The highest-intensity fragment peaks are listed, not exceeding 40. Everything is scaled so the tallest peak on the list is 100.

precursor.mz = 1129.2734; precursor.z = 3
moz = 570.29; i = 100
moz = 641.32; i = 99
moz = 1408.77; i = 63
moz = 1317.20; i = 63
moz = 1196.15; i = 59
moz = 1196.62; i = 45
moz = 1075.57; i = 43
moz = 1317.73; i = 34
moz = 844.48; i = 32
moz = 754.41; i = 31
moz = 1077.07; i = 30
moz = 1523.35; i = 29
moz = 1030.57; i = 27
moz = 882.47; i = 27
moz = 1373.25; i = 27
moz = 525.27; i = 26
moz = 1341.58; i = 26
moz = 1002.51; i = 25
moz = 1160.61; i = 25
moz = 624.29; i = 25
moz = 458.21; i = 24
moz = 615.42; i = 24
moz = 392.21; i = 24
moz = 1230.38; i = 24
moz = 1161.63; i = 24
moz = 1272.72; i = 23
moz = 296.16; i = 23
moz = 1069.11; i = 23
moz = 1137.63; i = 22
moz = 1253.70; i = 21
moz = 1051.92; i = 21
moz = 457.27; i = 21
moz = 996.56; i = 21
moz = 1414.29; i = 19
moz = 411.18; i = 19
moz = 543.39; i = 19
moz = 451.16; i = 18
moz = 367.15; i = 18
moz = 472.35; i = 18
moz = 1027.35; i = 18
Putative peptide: [Carbamidomethyl]-VADNLAIQLAAVTEDKYEILQSVDDAAIVIK
How sure: long shot, 35%
Competing matches: anything else, likely, 65%
Neutral mass: 3384.798 Da
Labelled peaks:
y4: 472.35
y5: 543.39
b5: 570.29
b6-NH3: 624.29
b6: 641.32
b7: 754.41
y8: 844.48
b8: 882.47
y10: 1030.57
y19++: 1075.57
b11: 1137.63
y21++: 1160.61
y22++: 1196.15
y12-H2O: 1253.70
y25++: 1373.25
y26++: 1408.77

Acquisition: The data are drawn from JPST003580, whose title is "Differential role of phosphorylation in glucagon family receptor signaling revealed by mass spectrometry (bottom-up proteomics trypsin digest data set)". Sample from Homo sapiens. Digestion protease: trypsin.